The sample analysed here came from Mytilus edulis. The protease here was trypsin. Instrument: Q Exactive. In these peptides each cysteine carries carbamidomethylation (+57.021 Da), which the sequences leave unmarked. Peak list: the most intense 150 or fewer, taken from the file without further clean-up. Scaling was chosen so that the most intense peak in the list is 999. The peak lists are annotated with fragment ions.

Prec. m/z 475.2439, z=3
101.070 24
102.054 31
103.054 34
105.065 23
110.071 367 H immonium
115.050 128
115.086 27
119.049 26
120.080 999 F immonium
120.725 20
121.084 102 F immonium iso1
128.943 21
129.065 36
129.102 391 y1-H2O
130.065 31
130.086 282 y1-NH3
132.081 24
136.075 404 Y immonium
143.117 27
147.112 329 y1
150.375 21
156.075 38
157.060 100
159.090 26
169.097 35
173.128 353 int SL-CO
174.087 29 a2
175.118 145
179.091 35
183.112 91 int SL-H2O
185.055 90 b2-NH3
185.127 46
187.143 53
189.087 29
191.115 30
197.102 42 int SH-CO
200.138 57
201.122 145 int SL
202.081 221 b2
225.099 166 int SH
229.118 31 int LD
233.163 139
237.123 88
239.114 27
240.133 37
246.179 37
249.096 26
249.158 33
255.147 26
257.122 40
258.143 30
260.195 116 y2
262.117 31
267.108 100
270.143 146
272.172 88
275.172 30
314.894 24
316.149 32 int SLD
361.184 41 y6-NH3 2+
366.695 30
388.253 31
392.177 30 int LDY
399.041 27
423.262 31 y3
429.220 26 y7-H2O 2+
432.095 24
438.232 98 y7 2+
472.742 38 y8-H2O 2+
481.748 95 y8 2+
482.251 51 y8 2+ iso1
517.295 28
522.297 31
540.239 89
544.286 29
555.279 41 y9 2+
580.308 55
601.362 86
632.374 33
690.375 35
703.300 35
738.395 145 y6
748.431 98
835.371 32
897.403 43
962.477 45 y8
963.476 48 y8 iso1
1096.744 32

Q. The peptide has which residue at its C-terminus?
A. The residue is lysine (K).

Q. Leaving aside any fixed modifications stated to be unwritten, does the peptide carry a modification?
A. No, none.

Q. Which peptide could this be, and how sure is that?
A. SNLFSHSLDYIK (99%)

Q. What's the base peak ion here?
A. The peak at m/z 120.080 is the ion F immonium, which here means the immonium ion of phenylalanine.

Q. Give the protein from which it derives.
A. Uncharacterized protein (MEDL_31578, A0A8S3S9F3), residues 264 to 275.

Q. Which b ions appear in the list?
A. b2.